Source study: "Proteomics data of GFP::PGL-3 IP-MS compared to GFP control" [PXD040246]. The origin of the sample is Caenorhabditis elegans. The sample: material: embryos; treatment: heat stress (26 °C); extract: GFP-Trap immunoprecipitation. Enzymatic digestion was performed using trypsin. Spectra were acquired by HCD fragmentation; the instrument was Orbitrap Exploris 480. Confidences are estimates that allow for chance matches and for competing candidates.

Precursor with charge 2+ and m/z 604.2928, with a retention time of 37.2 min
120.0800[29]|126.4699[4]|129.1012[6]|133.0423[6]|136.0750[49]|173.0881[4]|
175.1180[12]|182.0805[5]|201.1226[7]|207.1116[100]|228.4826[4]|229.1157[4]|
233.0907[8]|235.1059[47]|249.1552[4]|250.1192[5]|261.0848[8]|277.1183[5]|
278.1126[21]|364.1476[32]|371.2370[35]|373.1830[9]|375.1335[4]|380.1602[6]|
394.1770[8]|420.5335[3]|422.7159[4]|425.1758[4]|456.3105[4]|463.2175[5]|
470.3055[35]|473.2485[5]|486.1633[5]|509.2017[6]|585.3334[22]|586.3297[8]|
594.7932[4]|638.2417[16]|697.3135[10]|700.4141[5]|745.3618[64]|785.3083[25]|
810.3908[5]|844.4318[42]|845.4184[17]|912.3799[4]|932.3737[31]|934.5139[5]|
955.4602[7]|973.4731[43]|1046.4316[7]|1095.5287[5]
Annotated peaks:
ion	m/z
y1 +R	175.1180
y3 +PV	371.2370
y4 +V	470.3055
y5 +D	585.3334
y6 +C[+57.0215]	745.3618
y6++	373.1830
y7 +V	844.4318
y7++	422.7159
y8 +E	973.4731
b2 +SF	235.1059
b3 +E	364.1476
b4 +V	463.2175
y8-H2O	955.4602
a2	207.1116
internal EV-CO	201.1226
internal EV	229.1157
internal FE	277.1183
internal VC[+57.0215]D	375.1335
imm(F)	120.0800
imm(C(cam))	133.0423
Best hit: SFEVC[+57.0215]DVPVR
Assignment confidence: 99%
Also possible: -
Modified residues: carbamidomethylation on C5
Theoretical neutral mass: 1206.5703 Da
Backbone bonds with an ion: 7 of 9
Species: Caenorhabditis elegans
Precursor neutral mass: 1206.571 Da